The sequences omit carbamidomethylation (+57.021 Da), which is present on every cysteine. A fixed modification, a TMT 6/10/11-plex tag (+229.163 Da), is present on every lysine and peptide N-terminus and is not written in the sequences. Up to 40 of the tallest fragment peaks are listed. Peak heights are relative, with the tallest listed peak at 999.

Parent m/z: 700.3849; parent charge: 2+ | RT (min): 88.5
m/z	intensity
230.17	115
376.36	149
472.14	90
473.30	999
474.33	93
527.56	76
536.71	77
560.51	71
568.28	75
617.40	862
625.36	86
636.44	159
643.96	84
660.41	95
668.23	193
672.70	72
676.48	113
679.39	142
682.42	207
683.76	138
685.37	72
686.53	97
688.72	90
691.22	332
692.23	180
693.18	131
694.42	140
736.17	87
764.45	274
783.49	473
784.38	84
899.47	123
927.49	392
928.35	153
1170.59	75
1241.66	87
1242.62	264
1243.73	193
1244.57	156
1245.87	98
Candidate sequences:
1. GSQDFYPK	99%
PTMs: only the fixed ones
Elemental formula: C59[13C]8H100N12[15N]2O18
Precursor mass error: +0.2 ppm
Explained intensity: 54%
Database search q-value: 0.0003
Ions assigned: y2 at 473.30; b4 at 617.40; y4 at 783.49; b6 at 927.49; prec-H2O 2+ at 691.22; b5 at 764.45; y3 at 636.44; b6 isotope at 928.35; y1 at 376.36; a6 at 899.47; y4 isotope at 784.38

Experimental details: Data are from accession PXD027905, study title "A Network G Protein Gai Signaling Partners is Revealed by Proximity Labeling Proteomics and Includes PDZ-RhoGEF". The origin of the sample is Homo sapiens. The study used BioID2 proximity labeling in intact cells to find proteins that selectively interact with the GTP-bound (active) form of Gαi1. Biotinylated proteins from cells expressing BioID2-tagged Gαi1 constructs, including a constitutively active mutant, were compared by TMT 10-plex quantitative proteomics. All conditions are multiplexed in one pooled, fractionated sample. Proteins were proteolysed with trypsin. Spectra were recorded on Orbitrap Fusion using CID fragmentation. Fragment tolerance: 0.5 m/z.